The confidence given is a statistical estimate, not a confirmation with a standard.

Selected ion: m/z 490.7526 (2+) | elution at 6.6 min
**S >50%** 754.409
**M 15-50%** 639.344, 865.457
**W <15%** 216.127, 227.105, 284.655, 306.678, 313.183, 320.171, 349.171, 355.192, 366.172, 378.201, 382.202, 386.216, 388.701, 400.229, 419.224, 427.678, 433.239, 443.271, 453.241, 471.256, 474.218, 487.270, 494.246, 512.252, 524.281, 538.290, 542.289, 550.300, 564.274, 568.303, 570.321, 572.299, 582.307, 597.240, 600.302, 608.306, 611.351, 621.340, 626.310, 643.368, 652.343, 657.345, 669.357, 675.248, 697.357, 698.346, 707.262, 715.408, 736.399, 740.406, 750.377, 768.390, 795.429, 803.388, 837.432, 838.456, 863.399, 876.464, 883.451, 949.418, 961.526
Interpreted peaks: 754.409 [y(8)], 639.344 [y(7)-18], 865.457 [b(9)], 883.451 [y(9)], 471.256 [internal PSKSA], 697.357 [b(7)], 657.345 [y(7)], 736.399 [y(8)-18], 669.357 [a(7)], 570.321 [y(6)], 626.310 [b(6)], 388.701 [b(8)-18^2], 320.171 [y(7)-18^2], 227.105 [b(2)], 355.192 [y(4)], 608.306 [b(6)-18]
Top candidate: PEPSKSAPAP
Probability correct: 99%
Formula: C43H69N11O15
Share of listed intensity explained: 59%
Backbone bonds with an ion: 7 of 9
Specificity: one end was not made by the enzyme

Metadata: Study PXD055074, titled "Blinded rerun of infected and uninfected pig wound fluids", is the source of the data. This sample is of Sus scrofa domesticus origin. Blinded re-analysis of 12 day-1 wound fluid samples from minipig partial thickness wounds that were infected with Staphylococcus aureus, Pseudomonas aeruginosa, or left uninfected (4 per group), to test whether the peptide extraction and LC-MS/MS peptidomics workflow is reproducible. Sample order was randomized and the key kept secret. Conditions of this sample: material: wound fluid from dressing; time: 24 hours post infection (day 1); extract: endogenous peptides (30 kDa filtrate). enzyme=trypsin. The instrument in this experiment was timsTOF HT.